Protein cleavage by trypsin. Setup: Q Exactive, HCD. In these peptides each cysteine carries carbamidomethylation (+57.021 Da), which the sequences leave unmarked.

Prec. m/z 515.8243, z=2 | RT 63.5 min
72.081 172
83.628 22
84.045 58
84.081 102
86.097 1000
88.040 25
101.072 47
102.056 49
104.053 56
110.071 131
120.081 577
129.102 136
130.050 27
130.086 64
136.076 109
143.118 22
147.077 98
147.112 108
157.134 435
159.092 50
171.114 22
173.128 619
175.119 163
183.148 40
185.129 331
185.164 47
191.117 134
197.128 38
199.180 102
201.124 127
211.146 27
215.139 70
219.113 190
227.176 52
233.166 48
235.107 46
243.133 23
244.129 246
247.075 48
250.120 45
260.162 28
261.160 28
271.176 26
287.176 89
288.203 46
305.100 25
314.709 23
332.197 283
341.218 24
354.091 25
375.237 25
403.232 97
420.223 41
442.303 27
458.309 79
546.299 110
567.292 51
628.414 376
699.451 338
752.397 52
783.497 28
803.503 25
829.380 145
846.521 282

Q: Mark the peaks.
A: 175.119 is y1 +R; 288.203 is y2 +I; 458.309 is y4 +GI; 628.414 is y6 +LG; 314.709 is y6++; 699.451 is y7 +A; 846.521 is y8 +F; 185.129 is b2 +AL; 332.197 is b3 +F; 403.232 is b4 +A; 271.176 is y2-NH3; 157.134 is a2; 375.237 is a4; 143.118 is internal-LG-CO; 171.114 is internal-LG; 191.117 is internal-FA-CO; 199.180 is internal-II-CO; 219.113 is internal-FA; 227.176 is internal-II; 233.166 is internal-LF-CO; 261.160 is internal-LF; 341.218 is internal-LGGI; 86.097 is imm. L/I; 120.081 is imm. F

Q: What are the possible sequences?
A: ALFALGGIIR 99%

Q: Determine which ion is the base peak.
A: m/z 86.097 = imm. L/I; the immonium ion of leucine or isoleucine.

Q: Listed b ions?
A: b2, b3 and b4.

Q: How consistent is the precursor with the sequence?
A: Theory gives m/z 515.8240; the error is then +0.5 ppm.

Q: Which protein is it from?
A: Nucleotide exchange factor Fes1 domain-containing protein (PSYICH_LOCUS277, A0A9P0G7A6), residues 187 to 196.